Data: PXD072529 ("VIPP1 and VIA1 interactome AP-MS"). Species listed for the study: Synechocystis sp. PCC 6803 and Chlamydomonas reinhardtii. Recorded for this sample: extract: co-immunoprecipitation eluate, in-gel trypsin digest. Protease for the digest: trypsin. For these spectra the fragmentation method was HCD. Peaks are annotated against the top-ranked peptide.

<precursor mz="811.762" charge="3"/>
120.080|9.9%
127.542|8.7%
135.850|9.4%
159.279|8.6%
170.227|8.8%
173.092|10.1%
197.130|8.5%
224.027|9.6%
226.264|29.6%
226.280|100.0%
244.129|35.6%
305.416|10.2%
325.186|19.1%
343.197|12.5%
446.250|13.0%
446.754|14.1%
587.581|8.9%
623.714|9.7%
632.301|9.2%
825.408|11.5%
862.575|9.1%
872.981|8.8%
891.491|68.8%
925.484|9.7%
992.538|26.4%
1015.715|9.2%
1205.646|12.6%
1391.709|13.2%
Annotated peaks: 891.491 is y8+, 446.250 is y8++, 992.538 is y9+ +T, 1205.646 is y12+ +GGV, 1391.709 is y14+ +GE, 173.092 is b2+ +TA, 244.129 is b3+ +A, 343.197 is b4+ +V, 325.186 is b4-H2O+, 197.130 is int PV, 632.301 is int PSTQAF, 120.080 is F immonium, 446.754 is y8++ isotope
Putative peptide: TAAVFVEPVQGEGGVTPSTQAFLK
Est. probability: 0.90
Mods: none
Matched intensity: 50%
Backbone bonds with an ion: 7 of 23
Source protein: acetylornithine transaminase (ARG9, A8J933)
Location: 244-267
Residues whose order the peaks leave open: T1-A2, F5-Q10, G11-E12, G13-V15, P17-K24